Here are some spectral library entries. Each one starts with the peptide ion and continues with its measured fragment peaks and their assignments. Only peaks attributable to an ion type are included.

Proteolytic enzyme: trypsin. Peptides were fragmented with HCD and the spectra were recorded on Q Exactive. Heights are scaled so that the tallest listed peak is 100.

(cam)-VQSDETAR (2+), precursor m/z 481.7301
72.082,"10" = immonium V
74.061,"3" = immonium T
84.045,"4" = immonium E-H2O
101.071,"5" = immonium Q
102.055,"3" = immonium E
112.087,"2" = immonium R-NH3
129.102,"100" = a1
158.092,"4" = y1-NH3
175.119,"19" = y1
229.128,"2" = y2-NH3
246.154,"2" = y2
257.160,"2" = a2
285.155,"6" = b2
347.204,"7" = y3
394.680,"3" = y7-H2O^2+
458.231,"2" = y4-H2O
473.213,"11" = prec-NH3^2+
476.246,"12" = y4
591.269,"4" = y5
678.304,"35" = y6
788.350,"2" = b7
789.335,"8" = y7-NH3
806.362,"10" = y7
ID confidence: high